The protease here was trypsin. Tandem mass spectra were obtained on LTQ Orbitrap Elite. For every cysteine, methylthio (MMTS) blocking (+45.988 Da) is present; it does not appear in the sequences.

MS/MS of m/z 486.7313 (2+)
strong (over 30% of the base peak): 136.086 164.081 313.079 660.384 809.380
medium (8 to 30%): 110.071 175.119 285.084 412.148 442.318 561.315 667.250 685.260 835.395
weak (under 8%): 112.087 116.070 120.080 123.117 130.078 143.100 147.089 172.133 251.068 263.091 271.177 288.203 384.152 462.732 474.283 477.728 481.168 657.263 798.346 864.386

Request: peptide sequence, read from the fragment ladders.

A precursor at m/z 486.7313 with charge 2+ means a neutral mass of 971.448 Da.

The y ions, taken from the C-terminus, build up from water plus a proton (19.018):
y1 175.119: +156.101 = R
y2 288.203: +113.084 = L/I
y3 474.283: +186.080 = W
y4 561.315: +87.032 = S
y5 660.384: +99.069 = V
y6 809.380: +148.996 = C(+45.99)
Going from the last y ion to the whole peptide (MH+): 163.08 = possibly Y

b ladder, starting at 1.007 for a proton, read from the N-terminus:
b1 164.081: +163.074 = possibly Y
b2 313.079: +148.998 = C(+45.99)
b3 412.148: +99.069 = V
b5 685.260: +273.112 = a gap (could be S + W, in either order)
b6 798.346: +113.086 = L/I
What is left from the last b ion to MH+ less water: 156.10 = R

Putting the steps together: <163.074>CVSWLR. This is not a full sequence. Each L may be isoleucine.

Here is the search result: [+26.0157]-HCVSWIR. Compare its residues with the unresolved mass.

The gap of 163.074 is [+26.0157]-H, calculated 163.075.
Its calculated mass is 971.447 Da, and the precursor gives 971.448.

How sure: 85%
Ion assignments: {"y1": 175.12, "y2": 288.20, "y3": 474.28, "y4": 561.32, "y5": 660.38, "y6": 809.38, "b1": 164.08, "b2": 313.08, "b3": 412.15, "b5": 685.26, "b6": 798.35, "y2-NH3": 271.18, "b4-H2O": 481.17, "b5-H2O": 667.25, "a1": 136.09, "a2": 285.08, "a3": 384.15, "a5": 657.26, "p-H2O(2+)": 477.73, "imm H": 110.07, "imm R-NH3": 112.09}